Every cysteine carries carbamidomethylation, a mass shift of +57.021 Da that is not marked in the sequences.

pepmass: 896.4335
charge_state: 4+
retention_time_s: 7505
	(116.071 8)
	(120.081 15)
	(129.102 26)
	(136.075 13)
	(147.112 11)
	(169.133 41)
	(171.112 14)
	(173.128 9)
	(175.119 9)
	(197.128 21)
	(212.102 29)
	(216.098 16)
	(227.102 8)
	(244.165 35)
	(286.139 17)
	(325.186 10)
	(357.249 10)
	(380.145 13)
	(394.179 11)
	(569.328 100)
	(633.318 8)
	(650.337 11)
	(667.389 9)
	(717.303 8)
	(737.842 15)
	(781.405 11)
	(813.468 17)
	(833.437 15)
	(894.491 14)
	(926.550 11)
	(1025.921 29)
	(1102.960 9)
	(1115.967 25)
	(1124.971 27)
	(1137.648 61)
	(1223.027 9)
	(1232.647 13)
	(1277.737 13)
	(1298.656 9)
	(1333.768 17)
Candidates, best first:
1. SQKEEDEQEDLTKDMEDPTPVPNIEEVVLPK via the M+1 peak (confidence 90%)
Modifications: none | Chemical formula: C152H245N37O60S | Monoisotopic mass: 3580.6978 Da | Matched intensity: 69% | Protein: SWI/SNF complex subunit SMARCC1 (SMARCC1, Q92922) | Neutral mass: 3581.705 Da (M+1 peak) | Order not fixed by the main ion series: S1-Q2, K3-D6, E7-D17, P18-T19, P20-V21, P22-N23, E25-V28
Marked peaks:
y(10)^2: 569.33
y(10): 1137.65
internal PV-CO: 169.13
y(2): 244.17
b(17)^2: 1025.92
internal PN: 212.10
b(19)^2: 1124.97
y(1)-H2O: 129.10
b(19)-H2O^2: 1115.97
internal PV: 197.13
y(12): 1333.77
y(7): 813.47
b(2): 216.10
y(1): 147.11
y(8): 926.55
internal PNI: 325.19
y(3): 357.25
b(21)^2: 1223.03
y(12)^2: 667.39
b(6): 717.30

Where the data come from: In terms of species, the sample is from Homo sapiens. The sample: method: strong cation exchange fractionation; extract: strong cation exchange peptide fraction; fraction: SCX fraction 3. Digestion enzyme: trypsin. For these spectra the fragmentation method was HCD.